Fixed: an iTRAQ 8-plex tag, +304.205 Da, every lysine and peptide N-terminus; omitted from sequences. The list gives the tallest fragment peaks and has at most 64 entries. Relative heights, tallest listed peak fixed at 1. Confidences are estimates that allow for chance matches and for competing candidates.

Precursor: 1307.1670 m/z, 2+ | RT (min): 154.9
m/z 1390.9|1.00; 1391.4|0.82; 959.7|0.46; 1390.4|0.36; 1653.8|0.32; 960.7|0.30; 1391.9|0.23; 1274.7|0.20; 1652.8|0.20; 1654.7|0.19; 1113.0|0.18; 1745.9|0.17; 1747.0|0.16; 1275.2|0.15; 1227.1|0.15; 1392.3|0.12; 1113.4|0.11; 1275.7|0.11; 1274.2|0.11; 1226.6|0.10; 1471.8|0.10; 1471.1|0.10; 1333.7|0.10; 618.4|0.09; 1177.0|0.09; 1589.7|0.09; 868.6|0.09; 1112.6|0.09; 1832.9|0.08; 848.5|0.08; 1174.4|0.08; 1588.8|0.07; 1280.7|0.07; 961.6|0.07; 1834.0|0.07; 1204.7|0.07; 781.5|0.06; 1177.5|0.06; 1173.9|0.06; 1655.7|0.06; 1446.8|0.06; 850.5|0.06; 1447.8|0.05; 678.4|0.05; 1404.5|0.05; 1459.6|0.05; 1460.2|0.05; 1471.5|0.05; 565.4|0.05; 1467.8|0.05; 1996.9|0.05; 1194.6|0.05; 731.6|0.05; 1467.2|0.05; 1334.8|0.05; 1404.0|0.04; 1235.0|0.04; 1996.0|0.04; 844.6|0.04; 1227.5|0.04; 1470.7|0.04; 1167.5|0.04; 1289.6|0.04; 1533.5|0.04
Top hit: QGQYSPMAIEEQVAVIYAGVR - 0.90
Mods: only the fixed ones | Elemental formula: C109[13C]7H185N30[15N]O35S | Calculated monoisotopic mass: 2612.3575 Da | Intensity explained: 18% | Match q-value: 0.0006 | Species: Homo sapiens | Stretches of unproven order: Q1-Q3, P6-A8, E11-V13, A14-V15, Y17-R21
Ions assigned: 565.4 = y5 | 618.4 = b3 | 678.4 = y6 | 781.5 = b4 | 848.5 = y8 | 850.5 = b5-H2O | 868.6 = b5 | 1167.5 = b8 | 1204.7 = y11 | 1280.7 = b9 | 1333.7 = y12 | 1334.8 = y12 M+1 | 1446.8 = y13 | 1447.8 = y13 M+1 | 1745.9 = y16 | 1747.0 = y16 M+1 | 1832.9 = y17 | 1834.0 = y17 M+1 | 1996.0 = y18 | 1996.9 = y18 M+1

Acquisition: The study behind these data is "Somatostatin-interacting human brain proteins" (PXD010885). This sample is of Homo sapiens origin. Experimental condition: material: brain frontal lobe extract; clinical group: non-dementia postmortem; extract: streptavidin affinity capture eluate with biotinylated somatostatin peptide baits; mixed baits: SST28, SST14, SST14Δ7–10 control. The protein sample was treated with trypsin for digestion. Spectra from Orbitrap Fusion ETD, fragmentation method CID. Low-resolution MS/MS; allow 0.5 m/z on fragment masses.